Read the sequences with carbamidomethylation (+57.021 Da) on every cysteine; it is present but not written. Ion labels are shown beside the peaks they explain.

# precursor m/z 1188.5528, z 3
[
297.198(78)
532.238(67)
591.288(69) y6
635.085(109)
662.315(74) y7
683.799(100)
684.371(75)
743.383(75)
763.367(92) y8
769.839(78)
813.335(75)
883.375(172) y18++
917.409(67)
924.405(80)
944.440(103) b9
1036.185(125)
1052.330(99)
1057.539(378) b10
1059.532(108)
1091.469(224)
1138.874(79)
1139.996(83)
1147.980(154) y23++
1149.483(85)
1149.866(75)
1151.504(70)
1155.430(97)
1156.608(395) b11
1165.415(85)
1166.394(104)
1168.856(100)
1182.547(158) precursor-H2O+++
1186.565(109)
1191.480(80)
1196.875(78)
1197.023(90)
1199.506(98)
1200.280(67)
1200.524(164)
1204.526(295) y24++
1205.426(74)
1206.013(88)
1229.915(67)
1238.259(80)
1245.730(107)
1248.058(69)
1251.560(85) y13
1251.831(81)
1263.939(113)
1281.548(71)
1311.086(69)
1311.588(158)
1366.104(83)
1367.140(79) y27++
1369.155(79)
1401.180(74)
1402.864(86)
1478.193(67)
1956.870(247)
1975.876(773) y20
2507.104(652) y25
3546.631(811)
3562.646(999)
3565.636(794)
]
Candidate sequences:
* AIGQSNEMLIVIDGM[Oxidation]PINN[Deamidated]GNNTNDGTTAQSSGGR: about even, 45%
* AIGQSNEMLIVIDGM[Oxidation]PINNGNN[Deamidated]TNDGTTAQSSGGR: less likely, 20%
* AIGQSNEMLIVIDGM[Oxidation]PINNGNNTN[Deamidated]DGTTAQSSGGR: less likely, 10%
* AIGQSNEMLIVIDGM[Oxidation]PINNGN[Deamidated]NTNDGTTAQSSGGR: less likely, 10%
Localization is not certain.

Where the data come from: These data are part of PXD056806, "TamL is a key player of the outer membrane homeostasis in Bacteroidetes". Sample species: Flavobacterium johnsoniae. Experimental condition: medium: CYE medium. Enzyme: trypsin. Instrument: timsTOF Pro.